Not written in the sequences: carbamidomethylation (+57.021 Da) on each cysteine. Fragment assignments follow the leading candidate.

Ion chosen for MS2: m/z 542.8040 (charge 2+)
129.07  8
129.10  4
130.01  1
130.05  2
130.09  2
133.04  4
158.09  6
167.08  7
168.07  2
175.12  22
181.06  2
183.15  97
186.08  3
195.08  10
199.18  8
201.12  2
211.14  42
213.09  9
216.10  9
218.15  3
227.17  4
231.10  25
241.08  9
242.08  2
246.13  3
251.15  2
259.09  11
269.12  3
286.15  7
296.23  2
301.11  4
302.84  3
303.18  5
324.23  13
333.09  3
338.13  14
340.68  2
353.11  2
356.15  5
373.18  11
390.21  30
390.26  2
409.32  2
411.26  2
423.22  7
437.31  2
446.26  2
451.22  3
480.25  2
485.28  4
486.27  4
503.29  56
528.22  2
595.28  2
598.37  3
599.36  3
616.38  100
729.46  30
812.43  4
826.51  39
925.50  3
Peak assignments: 616.38 y5+, 183.15 int. PI-CO, 503.29 y4+, 211.14 int. PI, 826.51 y7+, 729.46 y6+, 390.21 y3+, 231.10 a2+, 175.12 y1+, 338.13 b3-H2O+, 324.23 int. PII, 373.18 y3-NH3+, 259.09 b2+, 241.08 b2-H2O+, 216.10 int. SQ, 199.18 int. II-CO, 286.15 y2-NH3+, 158.09 y1-NH3+, 303.18 y2+, 486.27 y4-NH3+, 227.17 int. II, 485.28 y4-H2O+, 598.37 y5-H2O+, 451.22 b4-H2O+, 437.31 int. PIII, 201.12 int. IS
Putative IDs:
1) EEPIIISQR | very high
Mods: none; Explained intensity: 83%; Order taken from the database: none

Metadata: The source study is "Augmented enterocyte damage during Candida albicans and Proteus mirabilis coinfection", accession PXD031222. Organisms in this study: Candida albicans and Proteus mirabilis HI4320. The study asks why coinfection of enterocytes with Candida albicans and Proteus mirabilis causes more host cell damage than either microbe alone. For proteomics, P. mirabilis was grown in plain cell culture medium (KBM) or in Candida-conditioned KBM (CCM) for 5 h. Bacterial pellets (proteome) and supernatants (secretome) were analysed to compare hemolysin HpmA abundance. Sample conditions: strain: HI4320; medium: KBM cell culture medium; treatment: none (unconditioned medium); time: 5 h. Proteins were subjected to digestion with trypsin. The instrument in this experiment was Q Exactive HF.